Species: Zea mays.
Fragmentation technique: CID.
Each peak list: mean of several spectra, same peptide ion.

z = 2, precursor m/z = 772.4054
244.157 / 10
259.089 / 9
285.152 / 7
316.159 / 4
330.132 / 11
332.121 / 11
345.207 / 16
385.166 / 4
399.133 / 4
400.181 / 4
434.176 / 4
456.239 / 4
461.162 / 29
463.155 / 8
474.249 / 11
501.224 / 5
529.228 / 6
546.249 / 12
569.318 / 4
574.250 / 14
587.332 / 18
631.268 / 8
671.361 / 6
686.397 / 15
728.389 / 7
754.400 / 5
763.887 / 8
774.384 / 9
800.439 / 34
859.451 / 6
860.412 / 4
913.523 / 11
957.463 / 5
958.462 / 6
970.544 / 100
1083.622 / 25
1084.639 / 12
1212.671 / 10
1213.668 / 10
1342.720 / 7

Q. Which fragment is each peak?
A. 244.16 -> y2; 259.09 -> int(EE); 285.15 -> int(GLN); 332.12 -> b3; 345.21 -> y3; 456.24 -> y4-H2O; 461.16 -> b4; 474.25 -> y4; 546.25 -> a5; 569.32 -> y5-H2O; 574.25 -> b5; 587.33 -> y5; 631.27 -> b6; 671.36 -> y12^2+; 686.40 -> y6; 763.89 -> prec-NH3^2+; 800.44 -> y7; 913.52 -> y8; 957.46 -> b9; 970.54 -> y9; 1083.62 -> y10; 1084.64 -> y10 isotope; 1212.67 -> y11; 1213.67 -> y11 isotope

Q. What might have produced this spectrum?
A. MAEEIGLNVIETPK [near certain, 99%]